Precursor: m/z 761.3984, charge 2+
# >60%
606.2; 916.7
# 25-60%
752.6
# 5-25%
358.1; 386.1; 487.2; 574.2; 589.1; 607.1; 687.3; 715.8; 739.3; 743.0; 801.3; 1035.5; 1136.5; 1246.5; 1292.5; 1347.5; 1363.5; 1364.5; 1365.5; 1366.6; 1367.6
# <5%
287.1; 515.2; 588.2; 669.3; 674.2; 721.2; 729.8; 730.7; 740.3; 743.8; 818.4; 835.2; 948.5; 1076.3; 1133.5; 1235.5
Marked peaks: 606.2 is y5+; 721.2 is y6+; 835.2 is y7+; 948.5 is y8+; 1035.5 is y9+; 1136.5 is y10+; 1235.5 is y11+; 287.1 is b1+; 386.1 is b2+; 487.2 is b3+; 574.2 is b4+; 687.3 is b5+; 801.3 is b6+; 916.7 is b7+; 1076.3 is b8+; 1133.5 is b9+; 1246.5 is b10+; 1347.5 is b11+; 588.2 is y5-H2O+; 589.1 is y5-NH3+; 669.3 is b5-H2O+; 358.1 is a2+; 752.6 is prec-H2O++; 607.1 is y5+ isotope
Possible sequences:
#1 (tmt)-GVTSLNDC(cam)GLTR (prob. 0.99)
Monoisotopic mass: 1520.7820 Da
Error: +0.2 ppm
Intensity explained: 78%
Cleavages seen: 11 of 11
Source protein: Intermembrane lipid transfer protein VPS13 (VPS13, Q07878)
Taxon: Saccharomyces cerevisiae
Observed mass: 1520.782 Da

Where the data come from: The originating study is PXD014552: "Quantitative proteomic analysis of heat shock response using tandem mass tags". Sample: Saccharomyces cerevisiae. Reduction (TCEP), alkylation (iodoacetamide), chloroform-methanol cleanup, trypsin digestion, Sep-Pak desalting, TMT 2-plex labelling, basic-pH C18 fractionation into super-fractions, nano-LC C18 on Orbitrap Fusion/Lumos with CID MS2 ion trap and SPS-HCD MS3 (multinotch). Fragment m/z values are accurate only to about 0.5.